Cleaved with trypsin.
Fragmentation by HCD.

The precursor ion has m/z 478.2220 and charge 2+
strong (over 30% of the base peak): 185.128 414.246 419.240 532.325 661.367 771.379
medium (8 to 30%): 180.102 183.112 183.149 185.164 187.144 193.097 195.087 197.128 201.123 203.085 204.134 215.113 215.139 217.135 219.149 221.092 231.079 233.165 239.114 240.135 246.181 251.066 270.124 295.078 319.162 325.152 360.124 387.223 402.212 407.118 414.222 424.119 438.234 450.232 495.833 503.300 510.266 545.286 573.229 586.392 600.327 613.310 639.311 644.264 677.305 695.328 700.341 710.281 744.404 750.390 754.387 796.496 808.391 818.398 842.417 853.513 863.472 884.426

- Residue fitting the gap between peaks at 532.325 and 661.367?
  The spacing of 129.042 matches glutamate (E), whose residue mass is 129.043.

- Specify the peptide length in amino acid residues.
  A total of 7 residues.

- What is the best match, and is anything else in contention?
  #1 M(ox)M(ox)EIPFR: very strong

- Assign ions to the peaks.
  231.079 = b2-CH4SO+ | 295.078 = b2+ | 360.124 = b3-CH4SO+ | 402.212 = y3-NH3+ | 419.240 = y3+ | 424.119 = b3+ | 532.325 = y4+ | 661.367 = y5+ | 744.404 = y6-CH4SO+

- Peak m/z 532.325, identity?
  The ion y4+ gives the peak at m/z 532.325; it corresponds to the last 4 residues (IPFR), charge 1+.

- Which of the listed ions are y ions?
  y3, y4 and y5.